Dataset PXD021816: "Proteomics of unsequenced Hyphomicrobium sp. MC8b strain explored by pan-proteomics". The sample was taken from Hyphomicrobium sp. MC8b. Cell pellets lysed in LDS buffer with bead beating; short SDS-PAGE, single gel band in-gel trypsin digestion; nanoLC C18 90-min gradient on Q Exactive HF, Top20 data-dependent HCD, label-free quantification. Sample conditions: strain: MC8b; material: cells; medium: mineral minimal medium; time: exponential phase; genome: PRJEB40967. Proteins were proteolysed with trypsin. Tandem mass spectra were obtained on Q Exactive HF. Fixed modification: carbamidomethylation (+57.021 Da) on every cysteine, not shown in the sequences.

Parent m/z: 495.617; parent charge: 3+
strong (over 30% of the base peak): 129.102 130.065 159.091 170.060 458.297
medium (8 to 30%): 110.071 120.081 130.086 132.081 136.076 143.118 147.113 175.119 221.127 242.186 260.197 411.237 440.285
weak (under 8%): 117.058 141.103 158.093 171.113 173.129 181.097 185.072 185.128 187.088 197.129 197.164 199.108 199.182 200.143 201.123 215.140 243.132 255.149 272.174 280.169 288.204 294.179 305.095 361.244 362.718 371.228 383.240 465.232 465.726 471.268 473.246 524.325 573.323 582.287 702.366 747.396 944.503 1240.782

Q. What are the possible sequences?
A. {"WLKLEIEDPTIK": "99%"}

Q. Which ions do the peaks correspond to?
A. 129.102: y1-18, 130.086: y1-17, 147.113: y1, 159.091: W immonium, 242.186: y2-18, 260.197: y2, 272.174: a2, 361.244: y3, 371.228: internal-KLE, 383.240: b6-18(2+), 411.237: b3-17, 440.285: y4-18, 458.297: y4, 524.325: b4-17, 573.323: y5, 702.366: y6

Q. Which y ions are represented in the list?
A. y1, y2, y3, y4, y5 and y6.